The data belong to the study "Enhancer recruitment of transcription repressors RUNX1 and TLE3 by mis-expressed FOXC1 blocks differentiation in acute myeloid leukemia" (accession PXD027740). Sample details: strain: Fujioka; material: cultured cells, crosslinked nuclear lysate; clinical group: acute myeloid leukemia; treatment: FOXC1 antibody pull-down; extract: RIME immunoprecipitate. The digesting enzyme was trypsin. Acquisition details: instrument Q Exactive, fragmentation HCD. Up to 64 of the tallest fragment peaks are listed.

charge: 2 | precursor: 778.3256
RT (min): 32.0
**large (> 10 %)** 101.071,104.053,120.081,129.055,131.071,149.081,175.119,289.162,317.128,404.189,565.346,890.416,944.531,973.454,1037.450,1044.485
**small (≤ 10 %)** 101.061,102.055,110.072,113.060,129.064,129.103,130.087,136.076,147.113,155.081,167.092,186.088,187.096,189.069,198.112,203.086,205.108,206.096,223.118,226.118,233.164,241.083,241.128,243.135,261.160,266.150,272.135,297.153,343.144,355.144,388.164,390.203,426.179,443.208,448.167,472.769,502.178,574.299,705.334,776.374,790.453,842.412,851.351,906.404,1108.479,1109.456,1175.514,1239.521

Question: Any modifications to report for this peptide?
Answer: Yes, oxidation on M6 and deamidation on N13.

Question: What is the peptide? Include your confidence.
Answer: MGQMAM[Oxidation]GGAMGIN[Deamidated]NR
Confidence: secure, 99%

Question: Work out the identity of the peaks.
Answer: {"y2": 289.162, "b3": 317.128, "imm(Q)": 101.071, "y3": 404.189, "y9": 890.416, "y10-64": 973.454, "y11-64": 1044.485, "y10": 1037.450, "imm(M)": 104.053, "y1": 175.119, "GQ internal": 186.088, "y5": 574.299, "y2-17": 272.135, "y11": 1108.479, "b2": 189.069, "y6": 705.334, "MA internal": 203.086, "GQMA internal": 388.164, "b5-17": 502.178, "GA internal": 129.064, "y12": 1239.521, "b4": 448.167, "y7": 776.374}

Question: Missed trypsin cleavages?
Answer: None were missed.

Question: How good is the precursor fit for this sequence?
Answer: Theory gives m/z 778.3278; the error is then -2.9 ppm.